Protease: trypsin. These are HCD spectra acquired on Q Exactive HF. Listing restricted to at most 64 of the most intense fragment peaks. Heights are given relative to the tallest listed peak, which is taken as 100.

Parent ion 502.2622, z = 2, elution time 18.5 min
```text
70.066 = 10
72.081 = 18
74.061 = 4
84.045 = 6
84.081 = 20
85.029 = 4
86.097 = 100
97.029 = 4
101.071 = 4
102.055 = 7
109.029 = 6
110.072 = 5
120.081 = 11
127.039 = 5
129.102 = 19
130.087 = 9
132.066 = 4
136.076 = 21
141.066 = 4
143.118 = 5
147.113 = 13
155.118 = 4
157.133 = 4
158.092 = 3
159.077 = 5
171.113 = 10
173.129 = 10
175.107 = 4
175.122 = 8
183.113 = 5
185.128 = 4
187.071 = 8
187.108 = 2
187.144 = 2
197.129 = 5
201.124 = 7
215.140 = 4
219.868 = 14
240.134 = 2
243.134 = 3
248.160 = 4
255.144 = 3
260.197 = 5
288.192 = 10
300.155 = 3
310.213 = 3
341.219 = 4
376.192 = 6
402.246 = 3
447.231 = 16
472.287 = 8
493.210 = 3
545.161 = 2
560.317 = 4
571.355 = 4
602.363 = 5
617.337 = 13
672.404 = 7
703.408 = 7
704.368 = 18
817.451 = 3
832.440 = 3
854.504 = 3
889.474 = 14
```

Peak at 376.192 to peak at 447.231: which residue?
The distance between the peaks is 71.039, which fits the residue mass of alanine (A), 71.037.

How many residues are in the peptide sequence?
It contains 11 residues.

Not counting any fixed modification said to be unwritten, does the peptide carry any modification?
No, none.

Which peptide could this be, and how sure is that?
ADLSGIASGGR
Conf.: 99%

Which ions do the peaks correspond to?
y(1) 175.122; y(4) 376.192; y(5) 447.231; y(6) 560.317; y(7) 617.337; y(8) 704.368; y(9) 817.451; b(2) 187.071; b(3) 300.155; y(1)-NH3 158.092; a(2) 159.077; immonium L/I 86.097

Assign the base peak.
m/z 86.097 corresponds to immonium L/I, i.e. the immonium ion of leucine or isoleucine.

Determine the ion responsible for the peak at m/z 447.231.
The peak at m/z 447.231 is the ion y(5), which here means the last 5 residues (ASGGR), charge 1+.